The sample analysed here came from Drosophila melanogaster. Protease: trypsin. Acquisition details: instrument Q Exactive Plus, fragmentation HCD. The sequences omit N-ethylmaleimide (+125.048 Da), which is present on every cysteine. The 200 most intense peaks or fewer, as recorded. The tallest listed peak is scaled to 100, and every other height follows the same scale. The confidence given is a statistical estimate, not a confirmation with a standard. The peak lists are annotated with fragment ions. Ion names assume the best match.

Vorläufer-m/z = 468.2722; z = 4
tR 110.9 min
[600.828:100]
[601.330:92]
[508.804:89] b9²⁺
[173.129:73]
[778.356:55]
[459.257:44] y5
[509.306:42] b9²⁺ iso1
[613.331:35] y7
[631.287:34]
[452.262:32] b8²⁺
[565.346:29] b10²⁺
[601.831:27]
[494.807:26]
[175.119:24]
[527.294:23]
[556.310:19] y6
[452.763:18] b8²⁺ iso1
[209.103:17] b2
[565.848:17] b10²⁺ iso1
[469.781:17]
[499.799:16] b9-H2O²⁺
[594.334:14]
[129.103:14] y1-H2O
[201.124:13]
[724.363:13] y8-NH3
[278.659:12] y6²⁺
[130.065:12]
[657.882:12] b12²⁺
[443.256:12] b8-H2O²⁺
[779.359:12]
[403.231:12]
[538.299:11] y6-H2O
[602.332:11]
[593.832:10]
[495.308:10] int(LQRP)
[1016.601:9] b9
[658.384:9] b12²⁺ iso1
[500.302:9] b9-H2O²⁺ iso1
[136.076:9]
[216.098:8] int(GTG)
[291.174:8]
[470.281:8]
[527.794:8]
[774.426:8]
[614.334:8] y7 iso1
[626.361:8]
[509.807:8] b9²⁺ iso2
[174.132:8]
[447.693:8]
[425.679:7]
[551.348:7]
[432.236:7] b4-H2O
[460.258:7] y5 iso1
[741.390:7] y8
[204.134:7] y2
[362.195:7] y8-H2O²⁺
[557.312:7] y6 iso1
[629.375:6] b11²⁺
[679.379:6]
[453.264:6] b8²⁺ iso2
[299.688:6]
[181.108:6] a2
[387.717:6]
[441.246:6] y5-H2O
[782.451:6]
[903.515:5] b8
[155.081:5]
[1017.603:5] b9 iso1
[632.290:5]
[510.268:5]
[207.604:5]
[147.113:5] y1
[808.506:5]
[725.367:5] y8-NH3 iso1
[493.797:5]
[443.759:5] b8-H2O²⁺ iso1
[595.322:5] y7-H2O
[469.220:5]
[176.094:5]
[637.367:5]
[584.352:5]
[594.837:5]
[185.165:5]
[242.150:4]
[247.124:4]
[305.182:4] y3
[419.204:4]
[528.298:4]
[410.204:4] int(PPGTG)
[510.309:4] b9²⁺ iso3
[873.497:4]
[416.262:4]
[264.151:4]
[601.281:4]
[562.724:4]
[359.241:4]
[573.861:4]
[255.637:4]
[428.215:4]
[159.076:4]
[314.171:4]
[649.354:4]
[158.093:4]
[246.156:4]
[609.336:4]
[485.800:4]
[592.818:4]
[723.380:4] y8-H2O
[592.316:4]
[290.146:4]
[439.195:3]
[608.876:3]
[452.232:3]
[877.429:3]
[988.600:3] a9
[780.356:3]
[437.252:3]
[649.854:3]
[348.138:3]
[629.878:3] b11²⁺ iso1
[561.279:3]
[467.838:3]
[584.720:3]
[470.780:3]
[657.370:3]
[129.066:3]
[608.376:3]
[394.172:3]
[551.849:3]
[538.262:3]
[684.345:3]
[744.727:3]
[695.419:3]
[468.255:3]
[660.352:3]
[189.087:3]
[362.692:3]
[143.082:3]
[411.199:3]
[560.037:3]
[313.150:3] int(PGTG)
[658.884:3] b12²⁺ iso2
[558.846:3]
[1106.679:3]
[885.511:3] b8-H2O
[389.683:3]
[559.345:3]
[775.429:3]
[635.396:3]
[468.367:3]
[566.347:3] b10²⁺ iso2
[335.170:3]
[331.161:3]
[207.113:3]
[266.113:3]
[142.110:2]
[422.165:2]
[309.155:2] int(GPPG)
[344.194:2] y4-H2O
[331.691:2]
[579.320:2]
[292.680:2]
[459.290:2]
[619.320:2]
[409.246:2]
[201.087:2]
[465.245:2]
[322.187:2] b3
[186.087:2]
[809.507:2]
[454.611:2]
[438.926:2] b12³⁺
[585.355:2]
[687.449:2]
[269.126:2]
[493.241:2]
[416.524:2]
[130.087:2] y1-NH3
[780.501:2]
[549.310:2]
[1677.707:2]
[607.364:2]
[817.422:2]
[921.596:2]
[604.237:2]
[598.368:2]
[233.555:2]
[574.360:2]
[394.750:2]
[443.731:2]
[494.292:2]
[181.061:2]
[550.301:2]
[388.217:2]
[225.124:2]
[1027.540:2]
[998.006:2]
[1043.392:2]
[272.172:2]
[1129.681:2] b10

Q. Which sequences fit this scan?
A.
1) HALQRPLSLIQGPPGTGK, probability 0.99
Probably mixed in: VKGNQVFCLDR/3 at m/z 468.57, with y1 at 175.12, y2 at 290.15, y3 at 403.23, b5 at 527.29, b6 at 626.36, y4 at 631.29, y5 at 778.36, y6 at 877.43